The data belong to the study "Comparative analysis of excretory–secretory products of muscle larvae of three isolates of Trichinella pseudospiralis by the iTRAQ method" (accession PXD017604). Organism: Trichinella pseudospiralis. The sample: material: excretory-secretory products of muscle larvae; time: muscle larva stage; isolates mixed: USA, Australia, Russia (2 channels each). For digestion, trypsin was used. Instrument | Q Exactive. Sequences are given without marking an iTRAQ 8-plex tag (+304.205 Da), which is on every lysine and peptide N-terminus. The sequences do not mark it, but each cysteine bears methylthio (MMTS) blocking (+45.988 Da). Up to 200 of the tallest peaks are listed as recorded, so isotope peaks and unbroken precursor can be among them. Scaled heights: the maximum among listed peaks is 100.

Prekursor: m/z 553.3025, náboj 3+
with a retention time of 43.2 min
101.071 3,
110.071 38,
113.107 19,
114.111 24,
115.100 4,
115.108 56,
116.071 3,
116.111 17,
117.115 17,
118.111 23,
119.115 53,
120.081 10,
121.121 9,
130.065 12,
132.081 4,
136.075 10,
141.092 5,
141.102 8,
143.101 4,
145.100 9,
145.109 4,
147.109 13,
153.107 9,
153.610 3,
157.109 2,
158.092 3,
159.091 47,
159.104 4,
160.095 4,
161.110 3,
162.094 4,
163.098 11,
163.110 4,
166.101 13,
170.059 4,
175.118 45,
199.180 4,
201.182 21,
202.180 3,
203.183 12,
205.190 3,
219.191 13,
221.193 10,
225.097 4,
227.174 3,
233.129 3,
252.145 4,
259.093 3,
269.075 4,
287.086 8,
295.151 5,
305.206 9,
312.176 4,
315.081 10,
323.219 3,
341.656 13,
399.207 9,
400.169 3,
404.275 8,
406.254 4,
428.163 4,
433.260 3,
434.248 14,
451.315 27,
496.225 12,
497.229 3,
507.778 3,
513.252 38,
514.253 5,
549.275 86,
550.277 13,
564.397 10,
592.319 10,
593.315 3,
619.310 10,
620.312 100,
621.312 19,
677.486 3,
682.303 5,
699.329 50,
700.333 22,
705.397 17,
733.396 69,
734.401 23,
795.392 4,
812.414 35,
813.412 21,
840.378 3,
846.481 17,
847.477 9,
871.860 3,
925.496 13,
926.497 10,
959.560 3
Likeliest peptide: EDALLLWNSHR (99%)
Chemical formula: C67[13C]7H116N21[15N]O21 | Calculated monoisotopic mass: 1656.8891 Da | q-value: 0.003 | Neutral mass: 1656.886 Da
Ion assignments: {"620.312": "b3", "549.275": "b2", "733.396": "b4", "115.108": "reporter ion", "119.115": "reporter ion", "699.329": "y5", "159.091": "imm(W)", "175.118": "y1", "110.071": "imm(H)", "513.252": "y4", "812.414": "y6", "114.111": "reporter ion", "734.401": "b4 isotope", "118.111": "reporter ion", "700.333": "y5 isotope", "813.412": "y6 isotope", "113.107": "reporter ion", "621.312": "b3 isotope", "117.115": "reporter ion", "116.111": "reporter ion", "846.481": "b5", "434.248": "b1", "341.656": "y5-NH3++", "925.496": "y7", "550.277": "b2 isotope", "496.225": "y4-NH3", "592.319": "a3", "926.497": "y7 isotope", "121.121": "reporter ion", "847.477": "b5 isotope", "399.207": "y3", "514.253": "y4 isotope", "295.151": "y2-NH3", "682.303": "y5-NH3", "312.176": "y2", "199.180": "int LL-CO", "795.392": "y6-NH3", "160.095": "imm(W) isotope", "406.254": "a1", "225.097": "int SH", "158.092": "y1-NH3", "959.560": "b6", "497.229": "y4-NH3 isotope", "227.174": "int LL", "157.109": "y1-H2O"}